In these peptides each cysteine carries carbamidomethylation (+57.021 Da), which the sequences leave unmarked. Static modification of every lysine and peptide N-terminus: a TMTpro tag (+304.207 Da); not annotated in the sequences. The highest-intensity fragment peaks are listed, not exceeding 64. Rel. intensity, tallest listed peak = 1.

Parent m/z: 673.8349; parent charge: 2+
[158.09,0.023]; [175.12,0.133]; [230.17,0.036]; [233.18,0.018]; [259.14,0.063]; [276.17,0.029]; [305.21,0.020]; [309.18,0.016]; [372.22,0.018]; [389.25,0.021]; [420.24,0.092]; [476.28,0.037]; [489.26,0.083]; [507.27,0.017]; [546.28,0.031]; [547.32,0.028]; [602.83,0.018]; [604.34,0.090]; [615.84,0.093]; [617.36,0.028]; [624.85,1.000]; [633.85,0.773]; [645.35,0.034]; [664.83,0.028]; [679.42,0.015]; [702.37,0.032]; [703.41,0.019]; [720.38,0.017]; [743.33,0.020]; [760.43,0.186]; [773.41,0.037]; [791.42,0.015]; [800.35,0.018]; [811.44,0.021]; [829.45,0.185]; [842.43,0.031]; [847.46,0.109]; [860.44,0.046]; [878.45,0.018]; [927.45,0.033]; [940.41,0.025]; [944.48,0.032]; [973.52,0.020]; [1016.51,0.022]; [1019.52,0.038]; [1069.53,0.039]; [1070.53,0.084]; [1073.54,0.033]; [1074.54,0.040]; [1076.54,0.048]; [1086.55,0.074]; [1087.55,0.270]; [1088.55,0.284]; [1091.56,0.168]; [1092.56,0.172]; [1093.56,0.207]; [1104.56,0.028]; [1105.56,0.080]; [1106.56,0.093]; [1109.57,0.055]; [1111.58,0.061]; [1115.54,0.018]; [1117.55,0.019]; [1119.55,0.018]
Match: DS[Phospho]GVGASLTR
Probability correct: 99%
Backbone bonds with an ion: 9 of 9 | Neutral mass: 1345.655 Da | Order taken from the database: none
Fragment ions:
  175.12 y1
  276.17 y2
  389.25 y3
  476.28 y4
  547.32 y5
  604.34 y6
  703.41 y7
  760.43 y8
  420.24 b1
  743.33 b4
  800.35 b5
  158.09 y1-NH3
  259.14 y2-NH3
  372.22 y3-NH3
  829.45 y9-H3PO4
  489.26 b2-H3PO4
  546.28 b3-H3PO4
  645.35 b4-H3PO4
  702.37 b5-H3PO4
  773.41 b6-H3PO4
  860.44 b7-H3PO4
  940.41 b7-H2O
  973.52 b8-H3PO4
  624.85 precursor-H3PO4^2
  664.83 precursor-H2O^2
  305.21 whole tag

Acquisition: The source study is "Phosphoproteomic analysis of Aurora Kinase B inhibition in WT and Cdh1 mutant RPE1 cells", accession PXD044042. The sample derives from Homo sapiens. Conditions of this sample: strain: RPE1; material: cells; tmt mix: wild type and Cdh1 mutant, barasertib and untreated. Protein digestion was performed with trypsin. For these measurements the instrument was Orbitrap Eclipse and fragmentation was done by HCD.